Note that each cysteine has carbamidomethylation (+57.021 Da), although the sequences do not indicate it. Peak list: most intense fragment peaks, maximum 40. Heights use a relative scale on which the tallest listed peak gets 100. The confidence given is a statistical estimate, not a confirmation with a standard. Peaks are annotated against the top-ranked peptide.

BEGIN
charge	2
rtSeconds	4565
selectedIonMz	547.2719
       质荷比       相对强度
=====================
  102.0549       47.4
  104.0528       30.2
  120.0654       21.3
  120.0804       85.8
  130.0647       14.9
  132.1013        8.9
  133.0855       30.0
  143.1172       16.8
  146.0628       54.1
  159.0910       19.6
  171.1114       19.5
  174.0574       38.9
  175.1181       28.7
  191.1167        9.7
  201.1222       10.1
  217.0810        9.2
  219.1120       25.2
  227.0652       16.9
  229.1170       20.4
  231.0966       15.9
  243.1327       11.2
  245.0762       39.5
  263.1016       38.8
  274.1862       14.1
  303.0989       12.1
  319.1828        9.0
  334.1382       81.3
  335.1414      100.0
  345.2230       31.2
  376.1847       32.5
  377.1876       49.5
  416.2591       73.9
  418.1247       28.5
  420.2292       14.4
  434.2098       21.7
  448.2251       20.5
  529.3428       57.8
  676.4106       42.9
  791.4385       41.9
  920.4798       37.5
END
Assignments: imm E 102.0549 | imm M 104.0528 | imm F 120.0804 | internal AV-CO 143.1172 | a1+ 146.0628 | internal AV 171.1114 | b1+ 174.0574 | y1+ 175.1181 | internal ED-CO 217.0810 | internal ED-H2O 227.0652 | internal ED 245.0762 | internal DF 263.1016 | y2+ 274.1862 | b2+ 303.0989 | y3+ 345.2230 | internal DFL 376.1847 | y4+ 416.2591 | b3+ 418.1247 | y5+ 529.3428 | y6+ 676.4106 | y7+ 791.4385 | y8+ 920.4798
Hits:
1) [Acetyl]-MEDFLAAVR	almost certain
PTMs: acetylation on the N-terminus
Elemental formula: C48H76N12O15S
Calculated mass: 1092.5274 Da
Intensity explained: 62%
Residues the ladder does not order: none

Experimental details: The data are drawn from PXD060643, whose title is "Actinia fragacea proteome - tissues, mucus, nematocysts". The sample analysed here came from Actinia fragacea. The sample: extract: SDT buffer protein extract, trypsin digest. Digestion of the proteins employed trypsin. Data acquired on Q Exactive HF.